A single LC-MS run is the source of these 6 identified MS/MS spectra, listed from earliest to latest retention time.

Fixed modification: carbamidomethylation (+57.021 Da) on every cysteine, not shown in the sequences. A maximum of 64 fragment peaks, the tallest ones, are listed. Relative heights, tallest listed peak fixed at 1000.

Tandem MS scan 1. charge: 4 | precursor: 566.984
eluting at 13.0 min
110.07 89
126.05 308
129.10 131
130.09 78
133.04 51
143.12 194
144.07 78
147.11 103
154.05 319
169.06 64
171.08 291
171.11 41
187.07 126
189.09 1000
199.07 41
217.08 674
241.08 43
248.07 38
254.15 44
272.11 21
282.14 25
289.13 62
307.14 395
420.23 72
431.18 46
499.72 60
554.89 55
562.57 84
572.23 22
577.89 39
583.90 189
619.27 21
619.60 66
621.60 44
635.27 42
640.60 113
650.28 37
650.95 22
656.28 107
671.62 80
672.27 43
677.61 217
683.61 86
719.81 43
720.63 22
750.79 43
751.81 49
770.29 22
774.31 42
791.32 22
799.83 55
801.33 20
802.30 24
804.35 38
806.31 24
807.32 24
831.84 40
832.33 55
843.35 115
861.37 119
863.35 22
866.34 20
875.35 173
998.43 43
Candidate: SEEGLSCM(+15.99)NKDHGCSHICK
Confidence: 99%
PTMs: oxidation on M8
Peak identities:
mz,ion
147.11,y1
307.14,y2
420.23,y3
804.35,y6
861.37,y7
431.18,y7++
998.43,y8
499.72,y8++
751.81,y12++
831.84,y13++
554.89,y13+++
875.35,y14++
583.90,y14+++
621.60,y15+++
640.60,y16+++
683.61,y17+++
217.08,b2
129.10,y1-H2O
130.09,y1-NH3
289.13,y2-H2O
719.81,y12-CH4SO++
799.83,y13-CH4SO++
843.35,y14-CH4SO++
866.34,y14-H2O++
199.07,b2-H2O
802.30,b14-H2O++
189.09,a2
143.12,GL-CO internal
169.06,EG-H2O internal
171.11,GL internal
187.07,EG internal
248.07,SC internal
110.07,imm. H
133.04,imm. C(cam)

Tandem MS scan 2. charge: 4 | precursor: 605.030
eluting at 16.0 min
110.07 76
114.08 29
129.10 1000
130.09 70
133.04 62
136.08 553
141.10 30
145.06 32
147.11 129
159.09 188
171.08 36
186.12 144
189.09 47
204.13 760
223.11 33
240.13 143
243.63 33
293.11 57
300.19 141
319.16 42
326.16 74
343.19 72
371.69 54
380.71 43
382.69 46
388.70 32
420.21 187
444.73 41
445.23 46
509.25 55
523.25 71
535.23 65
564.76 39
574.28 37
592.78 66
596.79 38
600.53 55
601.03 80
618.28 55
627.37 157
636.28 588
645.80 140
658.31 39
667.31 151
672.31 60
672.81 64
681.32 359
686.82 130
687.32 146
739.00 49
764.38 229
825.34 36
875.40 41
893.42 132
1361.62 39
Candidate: WRKGVCEETSGAYEKTDTDGK
Confidence: 99%
PTMs: only the fixed ones
Peak identities:
mz,ion
147.11,y1
204.13,y2
319.16,y3
420.21,y4
535.23,y5
636.28,y6
764.38,y7
382.69,y7++
893.42,y8
592.78,y11++
686.82,y13++
343.19,b2
627.37,b5
523.25,b8++
645.80,b11++
1361.62,b12
681.32,b12++
129.10,y1-H2O
130.09,y1-NH3
186.12,y2-H2O
875.40,y8-H2O
326.16,b2-NH3
564.76,b9-H2O++
672.31,b12-H2O++
600.53,prec-H2O++++
145.06,SG internal
171.08,TS-H2O internal
189.09,TS internal
293.11,YE internal
133.04,imm. C(cam)
136.08,imm. Y
159.09,imm. W
672.81,b12-H2O++ M+1
687.32,y13++ M+1

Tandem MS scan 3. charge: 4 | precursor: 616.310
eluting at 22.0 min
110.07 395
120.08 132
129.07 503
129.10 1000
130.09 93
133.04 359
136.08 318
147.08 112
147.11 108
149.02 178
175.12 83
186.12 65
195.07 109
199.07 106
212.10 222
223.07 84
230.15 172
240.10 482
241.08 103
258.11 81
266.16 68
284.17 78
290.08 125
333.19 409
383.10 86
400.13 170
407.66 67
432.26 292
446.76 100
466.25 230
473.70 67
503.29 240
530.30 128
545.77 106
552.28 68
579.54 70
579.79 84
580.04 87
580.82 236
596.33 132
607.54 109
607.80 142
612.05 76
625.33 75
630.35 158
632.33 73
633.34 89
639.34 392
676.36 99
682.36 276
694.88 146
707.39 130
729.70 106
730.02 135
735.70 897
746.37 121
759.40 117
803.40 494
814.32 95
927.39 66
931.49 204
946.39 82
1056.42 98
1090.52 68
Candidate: EQCEERIEEVTKKGNEAVASR
Confidence: 90%
PTMs: only the fixed ones
Peak identities:
mz,ion
175.12,y1
333.19,y3
432.26,y4
503.29,y5
632.33,y6
746.37,y7
803.40,y8
931.49,y9
466.25,y9++
530.30,y10++
580.82,y11++
630.35,y12++
694.88,y13++
759.40,y14++
596.33,y16+++
639.34,y17+++
682.36,y18+++
735.70,y19+++
258.11,b2
240.10,b2-H2O
241.08,b2-NH3
400.13,b3-H2O
814.32,b6-H2O
407.66,b6-H2O++
927.39,b7-H2O
612.05,prec-NH3++++
186.12,KG internal
230.15,TK internal
290.08,CE internal
133.04,imm. C(cam)

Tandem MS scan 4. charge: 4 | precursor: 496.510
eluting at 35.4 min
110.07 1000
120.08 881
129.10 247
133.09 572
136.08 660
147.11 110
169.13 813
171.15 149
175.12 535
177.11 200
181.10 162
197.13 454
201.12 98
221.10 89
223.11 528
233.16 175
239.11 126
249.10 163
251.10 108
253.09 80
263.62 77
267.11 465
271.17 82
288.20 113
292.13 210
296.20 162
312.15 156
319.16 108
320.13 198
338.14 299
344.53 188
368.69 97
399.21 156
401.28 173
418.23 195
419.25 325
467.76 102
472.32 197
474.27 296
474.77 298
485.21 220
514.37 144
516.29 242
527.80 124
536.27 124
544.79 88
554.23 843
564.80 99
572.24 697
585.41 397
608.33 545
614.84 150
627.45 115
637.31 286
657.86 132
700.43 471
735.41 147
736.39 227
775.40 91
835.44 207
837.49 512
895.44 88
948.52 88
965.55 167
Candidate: HEAFSPVSYQHDLALLR
Confidence: 99%
PTMs: none
Peak identities:
mz,ion
175.12,y1
288.20,y2
401.28,y3
472.32,y4
585.41,y5
700.43,y6
837.49,y7
419.25,y7++
965.55,y8
608.33,y10++
657.86,y11++
267.11,b2
338.14,b3
572.24,b5
271.17,y2-NH3
948.52,y8-NH3
474.27,y8-H2O++
474.77,y8-NH3++
249.10,b2-H2O
320.13,b3-H2O
554.23,b5-H2O
239.11,a2
169.13,PV-CO internal
197.13,PV internal
223.11,SY-CO internal
251.10,SY internal
253.09,HD internal
292.13,YQ internal
110.07,imm. H
120.08,imm. F
136.08,imm. Y

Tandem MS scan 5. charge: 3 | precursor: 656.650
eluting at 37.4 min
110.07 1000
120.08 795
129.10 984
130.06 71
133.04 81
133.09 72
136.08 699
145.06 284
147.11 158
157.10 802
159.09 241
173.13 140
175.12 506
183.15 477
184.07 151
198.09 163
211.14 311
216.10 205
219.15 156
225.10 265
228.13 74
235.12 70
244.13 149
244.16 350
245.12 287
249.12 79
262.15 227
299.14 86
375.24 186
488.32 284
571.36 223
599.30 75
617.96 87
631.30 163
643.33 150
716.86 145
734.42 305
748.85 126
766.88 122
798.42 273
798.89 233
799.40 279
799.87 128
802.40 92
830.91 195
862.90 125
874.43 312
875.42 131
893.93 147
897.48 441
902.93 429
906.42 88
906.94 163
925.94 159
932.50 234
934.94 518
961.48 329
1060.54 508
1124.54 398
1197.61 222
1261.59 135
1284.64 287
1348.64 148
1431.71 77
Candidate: VGSGATFSHYYYM(+15.99)ILSR
Confidence: 99%
PTMs: oxidation on M13
Peak identities:
mz,ion
175.12,y1
262.15,y2
375.24,y3
488.32,y4
798.42,y6
961.48,y7
1124.54,y8
1261.59,y9
631.30,y9++
1348.64,y10
798.89,y12++
862.90,y14++
906.42,y15++
934.94,y16++
157.10,b2
244.13,b3
245.12,y2-NH3
571.36,y5-CH4SO
734.42,y6-CH4SO
897.48,y7-CH4SO
1060.54,y8-CH4SO
1197.61,y9-CH4SO
599.30,y9-CH4SO++
1284.64,y10-CH4SO
766.88,y12-CH4SO++
830.91,y14-CH4SO++
874.43,y15-CH4SO++
902.93,y16-CH4SO++
925.94,y16-H2O++
129.10,a2
145.06,GS internal
198.09,SGA-H2O internal
216.10,SGA internal
225.10,SH internal
249.12,TF internal
110.07,imm. H
120.08,imm. F
136.08,imm. Y

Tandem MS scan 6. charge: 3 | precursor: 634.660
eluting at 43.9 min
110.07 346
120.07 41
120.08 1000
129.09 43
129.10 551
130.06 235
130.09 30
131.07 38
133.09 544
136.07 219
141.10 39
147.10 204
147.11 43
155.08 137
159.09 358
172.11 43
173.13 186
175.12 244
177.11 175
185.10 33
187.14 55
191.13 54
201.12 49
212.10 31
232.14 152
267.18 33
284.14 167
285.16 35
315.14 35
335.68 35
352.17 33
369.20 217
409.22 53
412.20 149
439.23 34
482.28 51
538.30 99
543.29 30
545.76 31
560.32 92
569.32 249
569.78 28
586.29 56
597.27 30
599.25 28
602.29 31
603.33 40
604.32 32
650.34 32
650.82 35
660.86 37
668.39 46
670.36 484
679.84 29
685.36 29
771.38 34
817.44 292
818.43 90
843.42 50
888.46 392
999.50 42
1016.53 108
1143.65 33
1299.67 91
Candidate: (+43.01)-KLGNFPWQAFTSIHGR
Confidence: 90%
PTMs: carbamylation on the N-terminus
Peak identities:
mz,ion
175.12,y1
232.14,y2
369.20,y3
185.10,y3++
482.28,y4
569.32,y5
285.16,y5++
670.36,y6
335.68,y6++
817.44,y7
409.22,y7++
888.46,y8
1016.53,y9
1299.67,y11
650.34,y11++
172.11,b1
603.33,b5
543.29,b9++
352.17,y3-NH3
999.50,y9-NH3
267.18,b2-H2O
439.23,b4-NH3
586.29,b5-NH3
173.13,SI-CO internal
201.12,SI internal
284.14,PW internal
315.14,WQ internal
412.20,PWQ internal
110.07,imm. H
120.08,imm. F
159.09,imm. W

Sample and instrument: The sample was obtained from Homo sapiens. Recorded for this sample: material: urine; clinical group: healthy; extract: protein fraction (ultrafiltration retentate, digested); fraction: fraction 7-9; method: LC-MS/MS, Q Exactive. MS2 fragmentation method: HCD.